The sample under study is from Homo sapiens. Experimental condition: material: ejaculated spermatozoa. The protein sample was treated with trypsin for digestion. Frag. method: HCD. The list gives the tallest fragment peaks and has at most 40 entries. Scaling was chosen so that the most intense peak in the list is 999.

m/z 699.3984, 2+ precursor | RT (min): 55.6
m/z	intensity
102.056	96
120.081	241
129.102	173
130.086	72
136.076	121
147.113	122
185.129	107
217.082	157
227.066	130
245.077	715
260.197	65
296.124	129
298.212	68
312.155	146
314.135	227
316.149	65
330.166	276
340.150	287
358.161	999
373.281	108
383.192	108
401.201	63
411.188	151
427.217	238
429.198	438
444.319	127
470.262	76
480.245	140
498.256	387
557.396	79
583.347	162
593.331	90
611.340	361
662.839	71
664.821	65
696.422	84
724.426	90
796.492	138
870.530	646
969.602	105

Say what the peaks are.
102.06 (a1), 129.10 (y1-H2O), 130.09 (y1-NH3), 147.11 (y1), 185.13 (int LA), 217.08 (a2), 227.07 (b2-H2O), 245.08 (b2), 260.20 (y2), 296.12 (int PSE-H2O), 298.21 (int LAL), 314.14 (int PSE), 330.17 (a3), 340.15 (b3-H2O), 358.16 (b3), 373.28 (y3), 401.20 (a4), 411.19 (b4-H2O), 427.22 (int PSEL), 429.20 (b4), 444.32 (y4), 498.26 (int PSELA), 611.34 (int PSELAL), 870.53 (y8), 969.60 (y9)

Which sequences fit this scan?
[Acetyl]-SDLAVPSELALLK, very strong, 99%

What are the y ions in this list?
y1, y2, y3, y4, y8 and y9.

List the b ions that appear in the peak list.
b2, b3 and b4.

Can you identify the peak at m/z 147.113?
The m/z 147.113 peak is y1, meaning the last residue (K), charge 1+.